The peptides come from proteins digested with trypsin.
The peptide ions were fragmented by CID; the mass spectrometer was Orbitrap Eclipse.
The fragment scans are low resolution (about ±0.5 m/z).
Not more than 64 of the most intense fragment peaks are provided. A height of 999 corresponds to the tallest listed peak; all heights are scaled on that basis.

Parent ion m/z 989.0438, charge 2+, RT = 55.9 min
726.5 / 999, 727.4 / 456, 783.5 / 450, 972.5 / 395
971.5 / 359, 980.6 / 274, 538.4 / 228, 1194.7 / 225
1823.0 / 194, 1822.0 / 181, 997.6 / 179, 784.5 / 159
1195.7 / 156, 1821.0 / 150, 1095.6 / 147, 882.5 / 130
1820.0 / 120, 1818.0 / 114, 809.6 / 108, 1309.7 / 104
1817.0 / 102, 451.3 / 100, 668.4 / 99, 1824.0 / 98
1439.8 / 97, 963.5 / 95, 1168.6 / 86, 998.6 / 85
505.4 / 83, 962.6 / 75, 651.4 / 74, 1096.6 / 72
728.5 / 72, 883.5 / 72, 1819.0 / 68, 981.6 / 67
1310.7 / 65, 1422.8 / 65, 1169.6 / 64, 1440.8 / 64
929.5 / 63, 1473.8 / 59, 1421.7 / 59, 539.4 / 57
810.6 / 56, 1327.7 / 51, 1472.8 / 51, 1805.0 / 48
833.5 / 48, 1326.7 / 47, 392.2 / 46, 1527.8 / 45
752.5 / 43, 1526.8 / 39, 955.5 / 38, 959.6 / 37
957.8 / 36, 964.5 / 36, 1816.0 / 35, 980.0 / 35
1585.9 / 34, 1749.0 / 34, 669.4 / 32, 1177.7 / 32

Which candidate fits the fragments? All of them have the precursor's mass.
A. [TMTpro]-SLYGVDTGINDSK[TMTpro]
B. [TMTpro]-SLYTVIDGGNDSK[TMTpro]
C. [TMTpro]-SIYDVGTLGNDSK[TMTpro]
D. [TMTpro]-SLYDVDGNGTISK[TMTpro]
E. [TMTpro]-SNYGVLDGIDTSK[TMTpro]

It's D: [TMTpro]-SLYDVDGNGTISK[TMTpro]. Ion matches (b and y): 10 for A, 12 for B, 14 for C, 21 for D and 8 for E.

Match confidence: high
Peak identities:
| m/z | ion |
|---|---|
| 783.5 | b4 |
| 980.6 | y7 |
| 538.4 | y2 |
| 1194.7 | y9 |
| 997.6 | b6 |
| 784.5 | b4 isotope |
| 1195.7 | y9 isotope |
| 1095.6 | y8 |
| 882.5 | b5 |
| 809.6 | y5 |
| 1309.7 | y10 |
| 451.3 | y1 |
| 668.4 | b3 |
| 1439.8 | b11 |
| 963.5 | y7-NH3 |
| 1168.6 | b8 |
| 998.6 | b6 isotope |
| 505.4 | b2 |
| 962.6 | y7-H2O |
| 651.4 | y3 |
| 1096.6 | y8 isotope |
| 883.5 | b5 isotope |
| 981.6 | y7 isotope |
| 1310.7 | y10 isotope |
| 1422.8 | b11-NH3 |
| 1169.6 | b8 isotope |
| 1440.8 | b11 isotope |
| 1421.7 | b11-H2O |
| 539.4 | y2 isotope |
| 810.6 | y5 isotope |
| 1472.8 | y11 |
| 1326.7 | b10 |
| 392.2 | b1 |
| 1527.8 | b12 isotope |
| 752.5 | y4 |
| 1526.8 | b12 |
| 964.5 | y7-NH3 isotope |
| 1585.9 | y12 |
| 669.4 | b3 isotope |
| 1177.7 | y9-NH3 |